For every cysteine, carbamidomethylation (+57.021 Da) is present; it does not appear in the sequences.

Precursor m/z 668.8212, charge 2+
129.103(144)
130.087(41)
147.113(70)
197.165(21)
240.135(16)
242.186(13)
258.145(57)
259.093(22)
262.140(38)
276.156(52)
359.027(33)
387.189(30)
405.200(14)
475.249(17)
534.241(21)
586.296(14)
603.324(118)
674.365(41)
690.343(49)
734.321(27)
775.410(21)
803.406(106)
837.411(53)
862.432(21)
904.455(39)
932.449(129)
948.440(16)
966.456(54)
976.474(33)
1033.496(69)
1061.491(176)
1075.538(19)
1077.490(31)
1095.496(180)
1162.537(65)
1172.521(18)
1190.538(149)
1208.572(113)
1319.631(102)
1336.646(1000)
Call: RLFADAEEEEK
Assignment confidence: 99%
Modifications: none; Molecular formula: C57H89N15O22; Monoisotopic mass: 1335.6307 Da; Error: -2.1 ppm; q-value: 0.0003
Peak labels:
129.103(144) <y1-H2O>
130.087(41) <y1-NH3>
147.113(70) <y1>
197.165(21) <unassigned>
240.135(16) <unassigned>
242.186(13) <unassigned>
258.145(57) <y2-H2O>
259.093(22) <unassigned>
262.140(38) <unassigned>
276.156(52) <y2>
359.027(33) <unassigned>
387.189(30) <y3-H2O>
405.200(14) <y3>
475.249(17) <unassigned>
534.241(21) <y4>
586.296(14) <b5-NH3>
603.324(118) <b5>
674.365(41) <b6>
690.343(49) <unassigned>
734.321(27) <y6>
775.410(21) <a7>
803.406(106) <b7>
837.411(53) <unassigned>
862.432(21) <unassigned>
904.455(39) <a8>
932.449(129) <b8>
948.440(16) <unassigned>
966.456(54) <unassigned>
976.474(33) <unassigned>
1033.496(69) <a9>
1061.491(176) <b9>
1075.538(19) <unassigned>
1077.490(31) <unassigned>
1095.496(180) <unassigned>
1162.537(65) <y10-H2O>
1172.521(18) <b10-H2O>
1190.538(149) <b10>
1208.572(113) <unassigned>
1319.631(102) <unassigned>
1336.646(1000) <parent>

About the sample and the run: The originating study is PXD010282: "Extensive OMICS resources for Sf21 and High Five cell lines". Species listed for the study: Spodoptera frugiperda and Trichoplusia ni. Conditions of this sample: strain: High Five; material: cells; extract: tryptic peptides, high pH reversed-phase prefractionated; method: MaxQuant Andromeda peak list, HCD FTMS. The digesting enzyme was trypsin. Note that fragments of known charge are reported as if singly charged.